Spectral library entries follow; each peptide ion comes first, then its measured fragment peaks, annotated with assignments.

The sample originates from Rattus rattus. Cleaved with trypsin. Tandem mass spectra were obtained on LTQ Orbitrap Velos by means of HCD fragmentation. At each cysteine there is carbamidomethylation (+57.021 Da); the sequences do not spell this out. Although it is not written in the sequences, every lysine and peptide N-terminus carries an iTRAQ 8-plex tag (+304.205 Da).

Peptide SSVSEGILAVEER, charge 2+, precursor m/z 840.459
102.055  9 imm. E
112.087  17 imm. R-NH3
130.098  10
139.087  9
141.094  18
143.100  15
143.118  33
145.101  13
147.109  10
154.061  10
158.092  37 y1-NH3
159.105  17
161.111  15
163.111  12
171.113  21
175.119  100 y1
185.128  21
187.071  11
187.108  12
189.087  11
199.071  9
201.124  11
201.184  51
203.183  31
205.190  13
217.082  33
219.194  10
226.118  12
227.103  11
227.175  10
229.118  10
233.095  8
241.084  9
243.080  10
252.098  9
256.093  14 internal SEG-H2O
256.129  20
261.090  10
269.125  18
274.103  73 internal SEG
284.197  28 internal GIL
287.135  14 y2-NH3
300.156  14 internal EGI
304.162  56 y2
341.182  8
355.160  9
359.193  20
369.177  10
373.171  11 internal VSEG
374.231  27
387.187  11 internal SEGI
392.241  23 b1
398.166  12
442.193  8
444.731  9
445.120  32
451.280  10 a2
461.262  22 b2-H2O
479.272  19 b2
550.347  9 a3
560.330  8 b3-H2O
578.342  12 b3
603.311  8 y5
851.439  25 b6
Estimated probability: 99%

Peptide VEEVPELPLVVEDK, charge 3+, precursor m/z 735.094
102.055  4 imm. E
110.071  3
129.102  3
136.076  3
139.086  5
141.094  9
143.100  9
145.108  8
147.109  8
149.116  4
159.104  3
161.111  3
171.149  7 internal VV-CO
183.149  48 internal LP-CO
185.165  3
188.110  5
199.108  14 internal PE-CO
199.144  3 internal VV
201.124  5 internal EV-CO
201.184  28
203.183  18
205.190  11
211.144  53 internal LP
219.194  18
221.092  3
221.194  11
223.201  6
227.102  39 internal PE
229.119  5 internal EV
233.132  3
305.209  12 intact tag
310.212  17 internal PLV
340.186  12 internal PEL
348.159  3
376.282  6 a1
381.219  3
404.278  39 b1
418.294  3
420.237  4
445.120  6
451.315  37 y1
459.190  3
489.331  3
505.325  4 a2
510.260  3
533.320  29 b2
566.342  20 y2
634.368  13 a3
638.308  3
661.362  5
662.363  100 b3
677.374  6 y3-H2O
695.384  19 y3
733.437  15 a4
743.422  4 b4-H2O
760.432  4
761.431  91 b4
794.453  20 y4
858.485  3 b5
893.522  7 y5
959.533  5 a6
987.528  45 b6
1072.618  3 a7
1100.611  18 b7
Estimated probability: 99%

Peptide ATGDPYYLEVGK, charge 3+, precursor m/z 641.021
101.051  2
102.055  2 imm. E
129.102  2 internal VG-CO
136.076  100 imm. Y
139.086  2
141.094  4
143.101  4
145.107  5
147.110  4
149.117  2
157.097  2 internal VG
159.104  2
163.111  2
183.113  5
188.110  2
196.060  2
201.124  4
201.184  19
203.184  10
205.190  6
211.108  2
215.139  5 internal LE-CO
219.194  12
221.194  7
223.201  4
227.122  2
233.129  10 internal PY-CO
243.134  7 internal LE
249.160  11 internal YL-CO
261.123  4 internal PY
274.104  2 internal TGD
277.155  4 internal YL
288.147  2
290.153  5
305.209  5 intact tag
348.252  2 a1
373.701  12
376.247  22 b1
424.188  2 internal PYY
433.268  1
445.120  3
451.315  10 y1
459.285  3 b2-H2O
477.295  6 b2
508.337  36 y2
516.306  2 b3-H2O
534.315  6 b3
551.341  2
577.359  2
607.405  14 y3
631.332  5 b4-H2O
648.336  3
649.342  95 b4
658.416  2
702.409  2
718.443  2 y4-H2O
736.448  5 y4
746.395  15 b5
849.530  2 y5
881.464  14 a6
891.453  2 b6-H2O
909.459  38 b6
1044.525  4 a7
1072.522  7 b7
Estimated probability: 99%